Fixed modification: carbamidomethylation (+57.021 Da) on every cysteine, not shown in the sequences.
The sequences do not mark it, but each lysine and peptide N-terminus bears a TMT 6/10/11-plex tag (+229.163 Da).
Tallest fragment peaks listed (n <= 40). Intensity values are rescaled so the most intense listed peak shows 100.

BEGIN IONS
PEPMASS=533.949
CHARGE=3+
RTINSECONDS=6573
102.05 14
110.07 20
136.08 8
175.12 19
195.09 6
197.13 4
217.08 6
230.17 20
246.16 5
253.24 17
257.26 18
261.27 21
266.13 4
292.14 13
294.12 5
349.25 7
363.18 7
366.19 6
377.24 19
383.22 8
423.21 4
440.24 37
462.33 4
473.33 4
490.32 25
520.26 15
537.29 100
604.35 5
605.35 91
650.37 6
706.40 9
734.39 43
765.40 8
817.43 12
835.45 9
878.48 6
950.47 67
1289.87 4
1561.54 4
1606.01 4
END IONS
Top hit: FLDETDLPGHAR, probability 99%
Modified residues: only the fixed ones; Calculated monoisotopic mass: 1598.8256 Da; Share of listed intensity explained: 86%; Bond coverage: 11 of 11; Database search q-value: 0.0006; Measured neutral mass: 1598.825 Da
Peak identities:
537.29	y_5
605.35	b_3
950.47	b_6
734.39	b_4
440.24	y_4
490.32	b_2
110.07	imm(H)
230.17	intact tag
175.12	y_1
377.24	b_1
520.26	y_5-NH3
102.05	imm(E)
292.14	internal PGH
817.43	b_5-H2O
706.40	a_4
835.45	b_5
765.40	y_7
383.22	y_3
363.18	internal PGHA
349.25	a_1
650.37	y_6
366.19	y_3-NH3
195.09	internal GH
217.08	internal TD
246.16	y_2
423.21	y_4-NH3
462.33	a_2
266.13	internal GHA

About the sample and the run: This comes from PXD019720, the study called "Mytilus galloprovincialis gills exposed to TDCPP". The sample is from Mytilus galloprovincialis. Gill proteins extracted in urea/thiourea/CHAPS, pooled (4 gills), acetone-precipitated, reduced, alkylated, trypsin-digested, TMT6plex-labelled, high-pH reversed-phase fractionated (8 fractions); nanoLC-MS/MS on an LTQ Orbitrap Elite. Sample conditions: run type: fraction series; material: gills; mixed conditions: control, solvent control (acetone) and TDCPP 10 µg/L at 7 and 28 days; extract: high pH reversed-phase peptide fraction; fraction: fraction 3. The digestion used trypsin. The instrument in this experiment was LTQ Orbitrap Elite.